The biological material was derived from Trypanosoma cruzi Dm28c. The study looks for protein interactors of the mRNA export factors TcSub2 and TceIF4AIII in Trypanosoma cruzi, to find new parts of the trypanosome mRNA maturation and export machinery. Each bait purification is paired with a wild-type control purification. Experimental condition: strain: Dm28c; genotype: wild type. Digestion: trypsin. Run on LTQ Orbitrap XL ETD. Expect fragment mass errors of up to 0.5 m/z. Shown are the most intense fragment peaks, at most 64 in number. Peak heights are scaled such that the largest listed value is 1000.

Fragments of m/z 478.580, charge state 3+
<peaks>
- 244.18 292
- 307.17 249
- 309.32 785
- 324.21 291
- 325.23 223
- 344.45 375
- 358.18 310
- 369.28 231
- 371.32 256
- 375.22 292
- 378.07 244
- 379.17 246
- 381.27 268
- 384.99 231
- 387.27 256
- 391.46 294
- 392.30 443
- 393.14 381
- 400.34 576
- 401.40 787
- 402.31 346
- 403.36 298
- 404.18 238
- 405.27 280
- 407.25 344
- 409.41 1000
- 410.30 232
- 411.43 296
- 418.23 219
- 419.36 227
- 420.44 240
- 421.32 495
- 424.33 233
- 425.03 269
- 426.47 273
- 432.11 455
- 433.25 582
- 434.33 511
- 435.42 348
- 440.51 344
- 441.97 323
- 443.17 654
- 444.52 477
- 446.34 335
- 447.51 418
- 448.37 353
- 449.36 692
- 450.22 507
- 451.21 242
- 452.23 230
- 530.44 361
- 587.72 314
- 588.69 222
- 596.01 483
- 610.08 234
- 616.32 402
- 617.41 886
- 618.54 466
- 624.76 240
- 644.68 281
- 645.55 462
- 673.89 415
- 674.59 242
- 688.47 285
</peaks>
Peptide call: SGDDKGKEPLYPK, probability 99%
PTMs: none
Bond coverage: 7 of 12
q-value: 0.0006
Source protein: Lipophosphoglycan biosynthetic protein (TCDM_03038, V5BKG0)
Location: 423-435
Species: Trypanosoma cruzi
Order not fixed by the main ion series: K5-K7, P9-L10, P12-K13
Interpreted peaks:
244.18	y2
375.22	b4
407.25	y3
409.41	b8(2+)
530.44	y9(2+)
596.01	b11(2+)
617.41	y5
618.54	y5 13C
645.55	y11(2+)
673.89	y12(2+)
688.47	b7